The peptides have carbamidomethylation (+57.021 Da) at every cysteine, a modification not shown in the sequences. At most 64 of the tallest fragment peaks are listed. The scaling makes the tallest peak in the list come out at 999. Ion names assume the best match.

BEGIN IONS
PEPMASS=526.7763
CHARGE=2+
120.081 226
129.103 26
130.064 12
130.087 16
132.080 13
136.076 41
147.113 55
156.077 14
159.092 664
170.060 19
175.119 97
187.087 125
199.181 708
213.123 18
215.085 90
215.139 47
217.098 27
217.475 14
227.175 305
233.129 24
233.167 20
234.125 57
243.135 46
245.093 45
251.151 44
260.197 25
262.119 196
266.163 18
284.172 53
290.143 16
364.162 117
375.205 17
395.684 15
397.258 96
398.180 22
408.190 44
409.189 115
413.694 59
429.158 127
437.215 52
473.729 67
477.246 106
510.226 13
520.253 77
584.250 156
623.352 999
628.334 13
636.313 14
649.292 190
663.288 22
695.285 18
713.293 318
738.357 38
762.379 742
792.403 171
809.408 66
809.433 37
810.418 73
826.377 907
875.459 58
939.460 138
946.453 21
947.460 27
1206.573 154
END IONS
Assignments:
175.119: y1
290.143: y2
437.215: y3
584.250: y4
713.293: y5
826.377: y6
413.694: y6^2
939.460: y7
227.175: b2
520.253: y4-CH4SO
649.292: y5-CH4SO
695.285: y5-H2O
762.379: y6-CH4SO
875.459: y7-CH4SO
199.181: a2
120.081: immonium F
ID: LILEM[Oxidation]FDR
Probability: 99%
Alternative assignments: nothing close
PTMs: oxidation on M5
Mass error: +0.8 ppm
Bond coverage: 7 of 7
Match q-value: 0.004
Precursor neutral mass: 1051.538 Da
Order not shown by the fragments: none

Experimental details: The study's record names Spodoptera frugiperda and Trichoplusia ni. Experimental condition: strain: High Five; material: cells; extract: tryptic peptides, high pH reversed-phase prefractionated; method: MaxQuant Andromeda peak list, HCD FTMS. Proteolysis was carried out with trypsin. Fragments with a clear isotope pattern were recalculated as singly charged ions.